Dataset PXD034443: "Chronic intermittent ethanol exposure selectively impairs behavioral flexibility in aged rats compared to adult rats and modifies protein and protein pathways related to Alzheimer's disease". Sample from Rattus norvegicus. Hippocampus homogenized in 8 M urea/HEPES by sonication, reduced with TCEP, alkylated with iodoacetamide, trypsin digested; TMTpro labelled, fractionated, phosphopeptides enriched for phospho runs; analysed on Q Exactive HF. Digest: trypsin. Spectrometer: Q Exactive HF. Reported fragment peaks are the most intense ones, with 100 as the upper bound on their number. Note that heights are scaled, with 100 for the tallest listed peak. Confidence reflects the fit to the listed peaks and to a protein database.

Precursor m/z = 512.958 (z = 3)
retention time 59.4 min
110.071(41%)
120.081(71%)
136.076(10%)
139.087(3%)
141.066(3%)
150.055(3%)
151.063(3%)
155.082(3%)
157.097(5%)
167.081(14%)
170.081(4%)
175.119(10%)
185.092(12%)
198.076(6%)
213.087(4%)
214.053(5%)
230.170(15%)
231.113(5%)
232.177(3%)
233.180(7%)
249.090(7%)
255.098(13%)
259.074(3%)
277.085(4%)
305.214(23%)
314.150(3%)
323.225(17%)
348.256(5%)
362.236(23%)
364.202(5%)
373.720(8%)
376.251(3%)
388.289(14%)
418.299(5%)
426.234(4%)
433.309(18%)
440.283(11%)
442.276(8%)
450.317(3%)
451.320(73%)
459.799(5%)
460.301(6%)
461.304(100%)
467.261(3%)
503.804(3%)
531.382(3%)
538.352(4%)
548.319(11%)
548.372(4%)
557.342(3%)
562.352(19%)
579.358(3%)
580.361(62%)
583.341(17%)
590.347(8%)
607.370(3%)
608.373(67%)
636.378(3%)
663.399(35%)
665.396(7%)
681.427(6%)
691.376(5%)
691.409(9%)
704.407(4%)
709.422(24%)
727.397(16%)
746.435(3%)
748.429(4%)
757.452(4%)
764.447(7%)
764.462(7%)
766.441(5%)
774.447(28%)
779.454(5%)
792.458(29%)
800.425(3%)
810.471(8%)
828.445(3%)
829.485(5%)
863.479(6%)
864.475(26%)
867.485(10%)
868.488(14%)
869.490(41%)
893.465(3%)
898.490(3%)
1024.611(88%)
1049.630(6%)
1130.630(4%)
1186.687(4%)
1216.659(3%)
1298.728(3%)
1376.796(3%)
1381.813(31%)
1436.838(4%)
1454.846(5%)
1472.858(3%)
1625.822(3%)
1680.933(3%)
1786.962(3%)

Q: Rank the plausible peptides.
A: {"(tmtpro)-GVFTTM(ox)EK(tmtpro)": "99%"}

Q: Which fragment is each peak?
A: 461.304 b2; 451.320 y1; 120.081 imm. F; 608.373 b3; 580.361 y2; 663.399 y3-CH4SO; 792.458 b5-H2O; 709.422 b4; 305.214 tag ion; 362.236 b1; 562.352 y2-H2O; 433.309 a2; 727.397 y3; 691.409 b4-H2O; 810.471 b5; 249.090 int(TM(ox)); 764.447 y4-CH4SO; 681.427 a4; 364.202 y3 2+; 277.085 int(M(ox)E); 259.074 int(M(ox)E-H2O); 828.445 y4

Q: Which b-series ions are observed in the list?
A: b1, b2, b3, b4 and b5.

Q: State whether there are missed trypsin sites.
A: No missed sites.

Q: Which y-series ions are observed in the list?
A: y1, y2, y3 and y4.